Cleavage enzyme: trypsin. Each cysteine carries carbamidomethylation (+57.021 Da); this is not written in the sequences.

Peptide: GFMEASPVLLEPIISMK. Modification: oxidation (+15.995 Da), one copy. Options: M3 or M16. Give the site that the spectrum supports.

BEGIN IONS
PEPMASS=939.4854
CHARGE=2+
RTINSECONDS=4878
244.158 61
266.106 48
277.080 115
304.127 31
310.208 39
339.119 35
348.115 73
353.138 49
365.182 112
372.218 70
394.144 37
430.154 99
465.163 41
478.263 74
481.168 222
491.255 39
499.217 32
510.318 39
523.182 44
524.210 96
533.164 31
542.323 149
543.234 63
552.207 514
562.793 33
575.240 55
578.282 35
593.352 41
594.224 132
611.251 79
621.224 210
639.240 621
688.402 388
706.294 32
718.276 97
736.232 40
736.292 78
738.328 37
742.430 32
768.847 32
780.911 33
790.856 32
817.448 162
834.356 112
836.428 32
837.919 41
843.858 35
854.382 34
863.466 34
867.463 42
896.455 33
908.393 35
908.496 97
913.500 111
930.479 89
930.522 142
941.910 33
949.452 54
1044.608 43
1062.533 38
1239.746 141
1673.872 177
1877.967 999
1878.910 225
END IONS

The modified residue is M3: GFM[+15.9949]EASPVLLEPIISMK. Localization to M3 is in line with b5 at 552.207, b6 at 639.240 and y6 at 688.402; localization to M16 is not.

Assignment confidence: 0.99
Fragment assignments:
365.182 → y3 +SMK
478.263 → y4 +I
688.402 → y6 +PI
817.448 → y7 +E
930.522 → y8 +L
1239.746 → y11 +PVL
1673.872 → y15
481.168 → b4
552.207 → b5 +A
639.240 → b6 +S
736.292 → b7 +P
913.500 → y8-NH3
575.240 → b6-CH4SO
621.224 → b6-H2O
718.276 → b7-H2O
524.210 → a5
930.479 → prec-H2O++
1877.967 → prec
310.208 → PVL internal